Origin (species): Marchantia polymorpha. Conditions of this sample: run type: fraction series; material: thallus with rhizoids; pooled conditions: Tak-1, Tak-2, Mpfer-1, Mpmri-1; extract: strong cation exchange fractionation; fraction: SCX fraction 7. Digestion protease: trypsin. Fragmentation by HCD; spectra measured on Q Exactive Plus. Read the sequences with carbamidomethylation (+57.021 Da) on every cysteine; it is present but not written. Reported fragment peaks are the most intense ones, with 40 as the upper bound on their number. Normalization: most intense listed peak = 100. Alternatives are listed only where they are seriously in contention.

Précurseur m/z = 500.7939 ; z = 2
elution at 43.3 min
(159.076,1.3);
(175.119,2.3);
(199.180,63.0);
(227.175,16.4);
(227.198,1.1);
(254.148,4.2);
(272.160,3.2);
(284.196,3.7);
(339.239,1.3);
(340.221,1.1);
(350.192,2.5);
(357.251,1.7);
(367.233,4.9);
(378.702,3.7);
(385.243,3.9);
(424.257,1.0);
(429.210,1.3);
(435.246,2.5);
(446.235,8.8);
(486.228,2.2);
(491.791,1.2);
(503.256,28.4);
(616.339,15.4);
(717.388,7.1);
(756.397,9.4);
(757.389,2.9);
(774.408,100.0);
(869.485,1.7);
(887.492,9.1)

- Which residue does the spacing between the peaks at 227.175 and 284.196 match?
  Peak-to-peak difference 57.021; matches glycine (G), residue mass 57.021.

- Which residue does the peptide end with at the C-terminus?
  R (arginine).

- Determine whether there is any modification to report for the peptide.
  None.

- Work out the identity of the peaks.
  - 774.408: y8
- 199.180: a2
- 503.256: y5
- 227.175: b2
- 616.339: y6
- 756.397: y8-H2O
- 887.492: y9
- 446.235: y4
- 717.388: y7
- 367.233: b4-H2O
- 254.148: internal IGT-H2O
- 385.243: b4
- 284.196: b3
- 378.702: y8-H2O(2+)
- 272.160: internal IGT
- 757.389: y8-NH3
- 435.246: y9-H2O(2+)
- 350.192: y7-H2O(2+)
- 175.119: y1
- 486.228: y5-NH3
- 869.485: y9-H2O
- 357.251: a4
- 159.076: internal GT
- 429.210: y4-NH3
- 491.791: p-H2O(2+)

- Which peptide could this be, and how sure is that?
  IIGTLGPSSR
Confidence: 99%